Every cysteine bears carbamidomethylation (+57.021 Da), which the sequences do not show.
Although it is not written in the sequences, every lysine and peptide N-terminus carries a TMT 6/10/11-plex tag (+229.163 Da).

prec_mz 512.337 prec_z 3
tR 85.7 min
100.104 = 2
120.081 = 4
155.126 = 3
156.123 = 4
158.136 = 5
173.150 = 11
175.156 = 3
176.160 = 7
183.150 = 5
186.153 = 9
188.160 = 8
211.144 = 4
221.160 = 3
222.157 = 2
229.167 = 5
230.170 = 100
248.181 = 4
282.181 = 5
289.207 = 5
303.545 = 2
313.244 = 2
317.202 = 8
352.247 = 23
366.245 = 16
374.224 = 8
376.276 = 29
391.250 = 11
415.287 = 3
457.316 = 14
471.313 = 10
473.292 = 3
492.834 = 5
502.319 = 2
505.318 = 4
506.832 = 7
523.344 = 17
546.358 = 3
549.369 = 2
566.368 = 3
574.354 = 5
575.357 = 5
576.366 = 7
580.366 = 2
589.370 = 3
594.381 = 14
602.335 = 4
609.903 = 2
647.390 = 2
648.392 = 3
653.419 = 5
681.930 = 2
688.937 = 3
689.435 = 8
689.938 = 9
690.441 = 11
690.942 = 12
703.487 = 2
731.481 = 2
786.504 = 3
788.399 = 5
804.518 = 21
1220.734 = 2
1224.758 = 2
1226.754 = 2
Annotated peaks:
* 376.28 = y1 +K
* 523.34 = y2 +F
* 594.38 = y3 +A
* 804.52 = y5 +PL
* 609.90 = y7 2+ +GK
* 317.20 = b1 +S
* 374.22 = b2 +G
* 731.48 = b3 +K
* 366.25 = b3 2+
* 471.31 = b5 2+ +PL
* 506.83 = b6 2+ +A
* 580.37 = b7 2+ +F
* 690.44 = y4-NH3
* 289.21 = a1
* 703.49 = a3
* 282.18 = internal PLA
* 120.08 = imm F
* 230.17 = tag ion
ID: SGKPLAFK 99%
PTMs: only the fixed ones; Chemical formula: C64[13C]12H126N13[15N]3O16; Intensity explained: 53%; Cleavages seen: 6 of 7; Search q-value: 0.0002; Precursor neutral mass: 1533.989 Da; Residues the ladder does not order: P4-L5

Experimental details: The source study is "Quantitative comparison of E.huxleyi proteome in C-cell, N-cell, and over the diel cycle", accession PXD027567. The sample material stems from Emiliania huxleyi. The proteins had been digested by trypsin. Instrument and fragmentation method: Q Exactive HF, HCD.